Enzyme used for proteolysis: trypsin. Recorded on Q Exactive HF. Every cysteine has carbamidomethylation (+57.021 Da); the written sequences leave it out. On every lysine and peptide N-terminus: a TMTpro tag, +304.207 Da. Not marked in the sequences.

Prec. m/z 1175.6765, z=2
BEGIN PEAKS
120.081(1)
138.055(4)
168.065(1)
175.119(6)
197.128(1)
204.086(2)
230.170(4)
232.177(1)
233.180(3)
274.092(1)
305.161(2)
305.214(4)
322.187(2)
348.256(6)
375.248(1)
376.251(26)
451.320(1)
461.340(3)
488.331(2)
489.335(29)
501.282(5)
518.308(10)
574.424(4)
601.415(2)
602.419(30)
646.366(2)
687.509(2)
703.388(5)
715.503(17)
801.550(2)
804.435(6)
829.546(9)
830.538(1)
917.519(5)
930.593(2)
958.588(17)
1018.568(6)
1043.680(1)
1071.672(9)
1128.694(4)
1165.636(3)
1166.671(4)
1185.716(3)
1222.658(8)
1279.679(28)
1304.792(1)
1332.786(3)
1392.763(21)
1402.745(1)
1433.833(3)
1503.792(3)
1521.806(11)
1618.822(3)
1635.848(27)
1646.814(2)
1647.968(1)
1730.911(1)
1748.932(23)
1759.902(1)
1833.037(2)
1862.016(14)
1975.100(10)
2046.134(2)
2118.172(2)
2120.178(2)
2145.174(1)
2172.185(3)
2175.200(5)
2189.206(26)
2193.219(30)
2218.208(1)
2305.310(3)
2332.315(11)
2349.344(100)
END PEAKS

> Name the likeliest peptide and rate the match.
1. ALLLNELGGFTLTGQPVFR 0.99

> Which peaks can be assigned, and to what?
120.08 imm. F
175.12 y1
197.13 PV internal
305.16 y2-NH3
305.21 cleaved tag
322.19 y2
348.26 a1
376.25 b1
461.34 a2
489.34 b2
501.28 y4-NH3
518.31 y4
574.42 a3
602.42 b3
646.37 y5
687.51 a4
703.39 y6
715.50 b4
801.55 a5
804.44 y7
829.55 b5
917.52 y8
930.59 a6
958.59 b6
1018.57 y9
1043.68 a7
1071.67 b7
1128.69 b8
1165.64 y10
1166.67 prec-H2O++
1185.72 b9
1222.66 y11
1279.68 y12
1304.79 a10
1332.79 b10
1392.76 y13
1433.83 b11
1503.79 y14-H2O
1521.81 y14
1618.82 y15-NH3
1635.85 y15
1647.97 b13
1730.91 y16-H2O
1748.93 y16
1833.04 b15
1862.02 y17
1975.10 y18

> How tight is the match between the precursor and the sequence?
The m/z should be 1175.6763 in theory, so the error is +0.1 ppm.

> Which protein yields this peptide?
Na+/Ca2+ exchanger NCX1 isoform NCX1.14 (Q80XA7), residues 65 to 83; the same sequence is also encoded elsewhere (other genes: 1).

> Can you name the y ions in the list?
y1, y2, y4, y5, y6, y7, y8, y9, y10, y11, y12, y13, y14, y15, y16, y17 and y18.